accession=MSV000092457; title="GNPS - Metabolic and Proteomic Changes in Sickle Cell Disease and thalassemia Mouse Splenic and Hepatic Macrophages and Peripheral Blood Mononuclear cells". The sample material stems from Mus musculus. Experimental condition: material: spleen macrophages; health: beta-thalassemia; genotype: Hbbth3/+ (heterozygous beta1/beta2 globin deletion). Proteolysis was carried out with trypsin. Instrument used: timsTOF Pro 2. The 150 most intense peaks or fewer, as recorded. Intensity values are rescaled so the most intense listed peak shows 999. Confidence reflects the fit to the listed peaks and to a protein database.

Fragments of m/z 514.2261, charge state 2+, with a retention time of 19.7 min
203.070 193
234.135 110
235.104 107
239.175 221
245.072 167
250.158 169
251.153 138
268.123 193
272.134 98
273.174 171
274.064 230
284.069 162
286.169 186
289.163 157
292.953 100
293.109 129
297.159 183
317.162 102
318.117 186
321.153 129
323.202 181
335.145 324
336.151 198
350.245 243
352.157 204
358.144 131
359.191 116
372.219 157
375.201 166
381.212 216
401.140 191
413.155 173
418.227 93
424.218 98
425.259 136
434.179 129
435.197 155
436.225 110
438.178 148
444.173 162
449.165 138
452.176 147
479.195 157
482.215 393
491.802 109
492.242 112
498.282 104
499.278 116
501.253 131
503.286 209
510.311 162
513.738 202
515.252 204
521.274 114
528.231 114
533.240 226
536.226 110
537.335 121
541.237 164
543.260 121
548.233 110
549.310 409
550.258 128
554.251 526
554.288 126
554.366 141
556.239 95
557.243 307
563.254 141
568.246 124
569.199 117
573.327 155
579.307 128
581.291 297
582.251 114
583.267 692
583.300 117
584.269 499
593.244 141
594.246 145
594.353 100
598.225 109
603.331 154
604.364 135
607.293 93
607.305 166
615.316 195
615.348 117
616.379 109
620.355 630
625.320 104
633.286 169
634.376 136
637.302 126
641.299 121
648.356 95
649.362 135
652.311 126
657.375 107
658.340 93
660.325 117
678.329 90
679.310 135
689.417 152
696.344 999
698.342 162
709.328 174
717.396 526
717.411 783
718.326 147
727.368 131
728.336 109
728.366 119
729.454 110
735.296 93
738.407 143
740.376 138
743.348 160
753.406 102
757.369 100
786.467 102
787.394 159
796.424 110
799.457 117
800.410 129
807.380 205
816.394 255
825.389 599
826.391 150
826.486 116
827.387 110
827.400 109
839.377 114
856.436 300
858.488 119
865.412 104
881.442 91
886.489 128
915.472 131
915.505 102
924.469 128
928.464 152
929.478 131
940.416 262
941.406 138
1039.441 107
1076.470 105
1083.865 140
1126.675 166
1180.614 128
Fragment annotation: 335.15 is y2 +C[Carbamidomethyl]R | 482.22 is y3 +F | 583.27 is y4 +T | 696.34 is y5 +L | 825.39 is y6 +E | 940.42 is y7 +D | 203.07 is b2 +SD | 318.12 is y2-NH3 | 678.33 is y5-H2O | 679.31 is y5-NH3 | 807.38 is y6-H2O | 528.23 is b5-H2O | 584.27 is y4 M+1 | 826.39 is y6 M+1 | 827.39 is y6 M+2 | 827.40 is y6 M+2
Candidate peptides:
1) SDELTFC[Carbamidomethyl]R: 99%
Formula: C42H66N12O16S
Precursor mass error: -6.2 ppm
Share of listed intensity explained: 19%
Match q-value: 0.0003
Species: Mus musculus